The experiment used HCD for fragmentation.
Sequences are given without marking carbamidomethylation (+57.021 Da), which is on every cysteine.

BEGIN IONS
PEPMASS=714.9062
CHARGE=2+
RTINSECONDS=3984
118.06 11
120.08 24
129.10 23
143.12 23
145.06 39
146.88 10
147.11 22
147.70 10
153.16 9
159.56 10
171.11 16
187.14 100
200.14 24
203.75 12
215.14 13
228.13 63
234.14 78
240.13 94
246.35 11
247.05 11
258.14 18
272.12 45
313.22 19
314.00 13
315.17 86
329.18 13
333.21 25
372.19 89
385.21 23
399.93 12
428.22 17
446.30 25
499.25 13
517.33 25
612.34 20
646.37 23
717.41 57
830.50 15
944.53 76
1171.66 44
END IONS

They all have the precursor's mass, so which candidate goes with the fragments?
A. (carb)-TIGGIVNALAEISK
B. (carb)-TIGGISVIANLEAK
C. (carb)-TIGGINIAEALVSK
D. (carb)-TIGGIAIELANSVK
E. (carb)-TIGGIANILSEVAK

C - (carb)-TIGGINIAEALVSK. Matched b and y ions: 8 for A, 7 for B, 14 for C, 8 for D and 8 for E.

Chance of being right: 99%
Fragment ions: 147.11: y1 +K, 234.14: y2 +S, 333.21: y3 +V, 446.30: y4 +L, 517.33: y5 +A, 646.37: y6 +E, 717.41: y7 +A, 830.50: y8 +I, 944.53: y9 +N, 1171.66: y12 +GGI, 145.06: b1 +(carb)-T, 258.14: b2 +I, 315.17: b3 +G, 372.19: b4 +G, 129.10: y1-H2O, 240.13: b2-H2O, 143.12: IG-CO internal, 171.11: IG internal, 200.14: IN-CO internal, 228.13: IN internal, 272.12: AEA internal, 385.21: IAEA internal